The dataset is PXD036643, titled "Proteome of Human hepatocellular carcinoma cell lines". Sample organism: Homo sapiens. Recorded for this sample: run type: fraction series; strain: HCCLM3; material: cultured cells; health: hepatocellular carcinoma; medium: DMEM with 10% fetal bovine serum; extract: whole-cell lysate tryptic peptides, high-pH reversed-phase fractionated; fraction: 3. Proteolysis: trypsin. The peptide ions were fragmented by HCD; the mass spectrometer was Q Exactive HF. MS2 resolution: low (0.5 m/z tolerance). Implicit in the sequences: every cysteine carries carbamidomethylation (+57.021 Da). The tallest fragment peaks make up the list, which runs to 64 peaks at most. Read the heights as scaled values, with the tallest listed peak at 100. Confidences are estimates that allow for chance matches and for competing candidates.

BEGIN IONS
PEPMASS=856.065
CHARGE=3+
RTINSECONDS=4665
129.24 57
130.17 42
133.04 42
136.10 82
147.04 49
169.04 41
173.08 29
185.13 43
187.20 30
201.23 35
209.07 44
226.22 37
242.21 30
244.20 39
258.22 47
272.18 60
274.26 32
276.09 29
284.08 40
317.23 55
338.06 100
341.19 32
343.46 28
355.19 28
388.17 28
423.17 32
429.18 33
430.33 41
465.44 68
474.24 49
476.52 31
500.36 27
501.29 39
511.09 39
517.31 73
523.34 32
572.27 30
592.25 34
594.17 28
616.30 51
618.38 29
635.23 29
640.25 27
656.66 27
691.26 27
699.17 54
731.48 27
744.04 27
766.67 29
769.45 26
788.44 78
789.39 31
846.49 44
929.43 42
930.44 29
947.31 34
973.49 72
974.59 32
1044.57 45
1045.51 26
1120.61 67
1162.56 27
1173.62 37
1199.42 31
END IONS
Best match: AHEPTYFTVDCAEAGQGDVSIGIK via the M+1 peak
Assignment confidence: fairly high, 85%
Competing matches: none of these [very low, 15%]
PTMs: only the fixed ones; Chemical formula: C111H169N29O39S; Theoretical neutral mass: 2564.1853 Da; Cleavages seen: 14 of 23; Organism: Homo sapiens; Observed mass: 2565.173 Da (M+1 peak); Order taken from the database: A1-H2, P4-F7, V9-A12, G15-Q16, G22-I23
Identified fragments: 136.10 [Y immonium], 147.04 [y(1)+], 209.07 [b(2)+], 317.23 [y(3)+], 338.06 [b(3)+], 430.33 [y(4)+], 474.24 [b(8)++], 500.36 [y(5)-NH3+], 517.31 [y(5)+], 616.30 [y(6)+], 731.48 [y(7)+], 788.44 [y(8)+], 789.39 [y(8)+ 13C], 846.49 [b(7)+], 929.43 [b(8)-H2O+], 930.44 [b(8)-H2O+ 13C], 947.31 [b(8)+], 973.49 [y(10)+], 974.59 [y(10)+ 13C], 1044.57 [y(11)+], 1045.51 [y(11)+ 13C], 1173.62 [y(12)+]